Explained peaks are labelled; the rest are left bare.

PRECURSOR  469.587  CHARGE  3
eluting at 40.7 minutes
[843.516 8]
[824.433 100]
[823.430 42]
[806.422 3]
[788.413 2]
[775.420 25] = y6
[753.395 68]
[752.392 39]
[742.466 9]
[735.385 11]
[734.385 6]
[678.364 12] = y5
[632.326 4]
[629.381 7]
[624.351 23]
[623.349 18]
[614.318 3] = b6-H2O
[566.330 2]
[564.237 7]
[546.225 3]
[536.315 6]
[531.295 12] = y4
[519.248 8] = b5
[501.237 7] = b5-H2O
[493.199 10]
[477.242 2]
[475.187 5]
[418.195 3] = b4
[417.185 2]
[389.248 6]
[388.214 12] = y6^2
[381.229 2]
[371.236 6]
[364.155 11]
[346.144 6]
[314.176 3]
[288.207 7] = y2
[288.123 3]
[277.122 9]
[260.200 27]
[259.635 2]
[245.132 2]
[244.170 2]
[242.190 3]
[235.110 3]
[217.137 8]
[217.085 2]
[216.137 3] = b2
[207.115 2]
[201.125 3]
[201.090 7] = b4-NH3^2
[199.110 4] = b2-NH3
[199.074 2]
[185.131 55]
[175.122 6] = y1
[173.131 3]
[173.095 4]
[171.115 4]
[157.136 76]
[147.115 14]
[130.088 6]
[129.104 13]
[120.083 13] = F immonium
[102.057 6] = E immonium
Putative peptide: SKSDTIPFNEIR 0.99
Modified residues: none; Formula: C61H99N17O21; Theoretical neutral mass: 1405.7201 Da; Bond coverage: 8 of 11; Source protein: Fe-S cluster assembly protein SufB (sufB, A0AAW8RE25); Residues: 383-394; Taxon: Carnobacterium divergens; Precursor neutral mass: 1405.739 Da; Order not fixed by the main ion series: S1-K2, S3-D4, N9-E10
Likely interfering peptide: IAESFEIK/2 at m/z 468.76, with y1 147.115, b2 185.131, y2 260.200, b3 314.176, y3 389.248, y4 536.315, y5 623.349, y6 752.392, y7 823.430

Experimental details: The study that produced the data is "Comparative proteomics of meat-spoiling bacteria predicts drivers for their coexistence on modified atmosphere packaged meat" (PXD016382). Recorded for this sample: material: bacterial cells; medium: meat simulation medium; time: exponential growth phase. The peptides come from proteins digested with trypsin. Instrument: Q Exactive HF-X (fragmentation by HCD).